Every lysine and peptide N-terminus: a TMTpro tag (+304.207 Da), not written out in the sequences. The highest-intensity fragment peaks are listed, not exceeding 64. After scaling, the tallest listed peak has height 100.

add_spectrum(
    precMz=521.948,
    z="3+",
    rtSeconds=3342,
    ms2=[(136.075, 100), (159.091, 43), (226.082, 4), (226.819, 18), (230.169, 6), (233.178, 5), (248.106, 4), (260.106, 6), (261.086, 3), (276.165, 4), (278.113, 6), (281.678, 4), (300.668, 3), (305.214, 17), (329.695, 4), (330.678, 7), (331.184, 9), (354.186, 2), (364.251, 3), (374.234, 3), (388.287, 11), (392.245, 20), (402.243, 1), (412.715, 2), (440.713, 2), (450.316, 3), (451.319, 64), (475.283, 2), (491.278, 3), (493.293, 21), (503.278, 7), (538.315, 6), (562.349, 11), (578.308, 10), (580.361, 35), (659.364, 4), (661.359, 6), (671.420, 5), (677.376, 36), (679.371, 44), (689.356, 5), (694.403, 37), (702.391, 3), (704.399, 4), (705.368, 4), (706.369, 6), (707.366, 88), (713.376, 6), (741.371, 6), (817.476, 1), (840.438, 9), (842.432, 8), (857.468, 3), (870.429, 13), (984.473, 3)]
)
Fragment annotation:
136.075  immonium Y
707.366  b3
451.319  y1
679.371  a3
159.091  immonium W
694.403  y3
677.376  y3-NH3
580.361  y2
493.293  a2
392.245  b1
305.214  intact tag
870.429  b4
562.349  y2-H2O
840.438  y4-NH3
842.432  a4
503.278  b2-H2O
278.113  YN internal
689.356  b3-H2O
281.678  y2-H2O^2
857.468  y4
984.473  b5
364.251  a1
Rank 1: SEWYNEK
How sure: 98%
Theoretical neutral mass: 1562.8226 Da; Intensity explained: 78%; Cleavages seen: 5 of 6; Residues the ladder does not order: E2-W3

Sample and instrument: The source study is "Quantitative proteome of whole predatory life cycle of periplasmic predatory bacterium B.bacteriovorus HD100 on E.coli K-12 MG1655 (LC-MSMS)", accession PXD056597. The sample was prepared from Bdellovibrio bacteriovorus HD100. Recorded for this sample: strain: HD100 and K-12 MG1655; material: cell pellet; genotype: wild type; medium: Ca/HEPES buffer. Digestion was done with trypsin. Source instrument: Orbitrap Fusion Lumos.